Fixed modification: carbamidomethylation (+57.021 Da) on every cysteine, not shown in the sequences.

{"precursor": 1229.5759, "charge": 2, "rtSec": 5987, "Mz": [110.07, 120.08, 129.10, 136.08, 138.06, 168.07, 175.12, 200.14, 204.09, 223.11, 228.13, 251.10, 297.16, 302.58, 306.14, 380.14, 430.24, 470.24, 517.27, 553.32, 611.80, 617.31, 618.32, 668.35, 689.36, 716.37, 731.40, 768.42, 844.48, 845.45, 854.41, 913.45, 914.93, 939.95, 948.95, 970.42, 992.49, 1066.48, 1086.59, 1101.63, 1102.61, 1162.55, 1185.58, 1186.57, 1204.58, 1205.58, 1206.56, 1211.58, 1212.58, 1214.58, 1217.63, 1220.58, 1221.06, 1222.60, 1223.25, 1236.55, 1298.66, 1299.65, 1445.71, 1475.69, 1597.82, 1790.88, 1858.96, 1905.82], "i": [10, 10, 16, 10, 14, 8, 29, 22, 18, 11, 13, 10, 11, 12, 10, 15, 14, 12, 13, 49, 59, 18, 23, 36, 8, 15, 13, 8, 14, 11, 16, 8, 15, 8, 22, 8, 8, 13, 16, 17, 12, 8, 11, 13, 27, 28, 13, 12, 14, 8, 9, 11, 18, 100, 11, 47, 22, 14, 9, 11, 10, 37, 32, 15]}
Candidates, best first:
- GPPFAFVEFEDPRDADDAVHAR [90%]
Theoretical neutral mass: 2457.1349 Da
Matched intensity: 45%
Cleavages seen: 9 of 21
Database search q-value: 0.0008
Protein: RRM domain-containing protein (GEV33_009044, A0A8J6HG12)
Residues: 79-100
Measured neutral mass: 2457.137 Da
Residues the ladder does not order: G1-A5, E8-F9, E10-D11, P12-D14, A15-D16, A18-A21
Marked peaks: y(1) = 175.12; y(5) = 553.32; y(6) = 668.35; y(8) = 854.41; y(11) = 1222.60; y(11) 2+ = 611.80; b(5) = 470.24; b(6) = 617.31; b(7) = 716.37; b(9) = 992.49; b(11) = 1236.55; b(17) = 1905.82; y(11)-H2O = 1204.58; y(11)-NH3 = 1205.58; prec-H2O 2+ = 1220.58; prec-NH3 2+ = 1221.06; imm H = 110.07; imm F = 120.08

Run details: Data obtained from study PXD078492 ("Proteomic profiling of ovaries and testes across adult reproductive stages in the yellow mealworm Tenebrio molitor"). The specimen is from Tenebrio molitor. Experimental condition: material: ovary; time: 1 days post-eclosion. Proteolytic enzyme: trypsin. How were the spectra acquired? On Q Exactive HF, using HCD.